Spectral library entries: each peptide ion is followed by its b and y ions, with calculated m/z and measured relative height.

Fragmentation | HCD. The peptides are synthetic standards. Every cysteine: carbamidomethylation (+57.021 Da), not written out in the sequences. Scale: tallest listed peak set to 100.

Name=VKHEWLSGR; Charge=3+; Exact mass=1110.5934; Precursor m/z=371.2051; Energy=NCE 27
160.09(2) <y3++>;175.12(11) <y1>
216.63(2) <y4++>;228.17(3) <b2>
232.14(10) <y2>;309.67(1) <y5++>
319.17(100) <y3>;340.68(10) <b5++>
365.23(2) <b3>;397.22(6) <b6++>
432.26(43) <y4>;442.72(30) <y7++>
494.27(5) <b4>;506.77(23) <y8++>
618.34(13) <y5>;680.35(5) <b5>
747.38(13) <y6>;884.44(3) <y7>
END

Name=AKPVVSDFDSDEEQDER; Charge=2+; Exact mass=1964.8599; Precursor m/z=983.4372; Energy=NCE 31
175.12(12) <y1>;200.14(15) <b2>
297.19(3) <b3>;304.16(38) <y2>
396.26(3) <b4>;419.19(6) <y3>
480.25(4) <b9++>;495.33(6) <b5>
547.25(9) <y4>;582.36(2) <b6>
676.29(9) <y5>;697.39(3) <b7>
785.81(8) <y13++>;805.33(20) <y6>
883.87(100) <y15++>;920.36(9) <y7>
947.92(9) <y16++>;959.48(3) <b9>
1007.39(38) <y8>;1122.42(29) <y9>
1161.54(2) <b11>;1269.49(41) <y10>
1384.51(30) <y11>;1471.55(99) <y12>
1570.61(67) <y13>;1662.71(2) <b15>
1669.68(11) <y14>;1766.74(32) <y15>
END

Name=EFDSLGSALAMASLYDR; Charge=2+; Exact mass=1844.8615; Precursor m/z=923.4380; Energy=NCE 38
175.12(87) <y1>;277.12(13) <b2>
290.15(11) <y2>;392.15(9) <b3>
453.21(15) <y3>;479.18(6) <b4>
566.29(13) <y4>;592.26(3) <b5>
653.33(26) <y5>;724.36(32) <y6>
855.40(40) <y7>;926.44(69) <y8>
1039.52(49) <y9>;1110.56(32) <y10>
1197.59(29) <y11>;1254.61(100) <y12>
1367.70(14) <y13>;1454.73(7) <y14>
1569.76(6) <y15>
END

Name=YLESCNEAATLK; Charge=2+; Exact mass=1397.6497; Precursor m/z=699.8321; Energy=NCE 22
147.11(10) <y1>;260.20(10) <y2>
277.15(85) <b2>;361.24(17) <y3>
406.20(38) <b3>;432.28(11) <y4>
453.72(1) <y8++>;493.23(8) <b4>
497.24(2) <y9++>;503.32(12) <y5>
561.76(33) <y10++>;618.30(21) <y11++>
632.36(5) <y6>;653.26(4) <b5>
746.40(16) <y7>;767.30(2) <b6>
896.35(3) <b7>;906.43(21) <y8>
967.38(3) <b8>;993.47(74) <y9>
1038.42(5) <b9>;1122.51(100) <y10>
1139.47(4) <b10>;1235.59(4) <y11>
1252.55(3) <b11>
END

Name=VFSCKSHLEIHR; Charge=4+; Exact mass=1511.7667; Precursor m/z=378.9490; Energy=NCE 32
156.59(3) <y2++>;175.12(77) <y1>
213.13(6) <y3++>;247.14(5) <b2>
312.18(41) <y2>;334.20(9) <y5++>
393.87(12) <y9+++>;402.73(31) <y6++>
422.88(18) <y10+++>;425.26(59) <y3>
446.24(24) <y7++>;471.91(6) <y11+++>
510.29(37) <y8++>;554.30(100) <y4>
590.31(38) <y9++>;633.82(59) <y10++>
667.39(84) <y5>;804.45(37) <y6>
891.48(61) <y7>;1019.57(9) <y8>
END